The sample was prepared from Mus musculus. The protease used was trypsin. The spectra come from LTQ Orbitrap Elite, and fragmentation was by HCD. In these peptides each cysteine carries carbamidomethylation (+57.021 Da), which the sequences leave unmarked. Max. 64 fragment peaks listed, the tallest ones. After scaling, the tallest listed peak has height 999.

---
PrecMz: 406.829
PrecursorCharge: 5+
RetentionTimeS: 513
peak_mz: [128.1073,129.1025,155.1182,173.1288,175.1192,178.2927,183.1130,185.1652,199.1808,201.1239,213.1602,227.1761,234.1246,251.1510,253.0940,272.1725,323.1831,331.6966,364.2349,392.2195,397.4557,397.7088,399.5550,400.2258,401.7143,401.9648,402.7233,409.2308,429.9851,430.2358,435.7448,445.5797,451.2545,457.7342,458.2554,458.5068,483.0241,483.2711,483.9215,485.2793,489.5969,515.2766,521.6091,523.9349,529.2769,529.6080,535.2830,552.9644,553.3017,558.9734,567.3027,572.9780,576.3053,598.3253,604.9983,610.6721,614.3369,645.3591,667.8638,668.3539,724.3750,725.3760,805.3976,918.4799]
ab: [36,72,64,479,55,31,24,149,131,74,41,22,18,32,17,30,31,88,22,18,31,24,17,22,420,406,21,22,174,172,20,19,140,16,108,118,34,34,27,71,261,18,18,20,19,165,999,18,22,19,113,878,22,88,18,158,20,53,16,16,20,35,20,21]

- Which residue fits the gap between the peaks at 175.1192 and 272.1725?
  The residue mass of proline (P) is 97.0528, which matches the gap of 97.0533.

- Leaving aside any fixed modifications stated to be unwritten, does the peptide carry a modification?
  Modifications to report: none.

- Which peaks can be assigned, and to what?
  175.1192: y1 +R
272.1725: y2 +P
409.2308: y3 +H
331.6966: y5(2+) +PR
400.2258: y6(2+) +H
435.7448: y7(2+) +A
485.2793: y8(2+) +V
598.3253: y10(2+) +PE
451.2545: y11(3+) +R
489.5969: y12(3+) +D
535.2830: y13(3+) +H
572.9780: y14(3+) +L
610.6721: y15(3+) +I
201.1239: b2 +TV
645.3591: y5-NH3
323.1831: y5-NH3(2+)
667.8638: y11-NH3(2+)
725.3760: y12-NH3(2+)
183.1130: b2-H2O
458.2554: b8-NH3(2+)
173.1288: a2
185.1652: VI-CO internal
199.1808: IL-CO internal
213.1602: VI internal
227.1761: IL internal
251.1510: LH internal
253.0940: HD internal
364.2349: ILH internal

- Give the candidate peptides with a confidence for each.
  #1 TVILHDRPEVAHPRHPR: secure

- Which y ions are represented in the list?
  y1, y2, y3, y5, y6, y7, y8, y10, y11, y12, y13, y14 and y15.

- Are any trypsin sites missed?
  Total missed: 1 (after R14).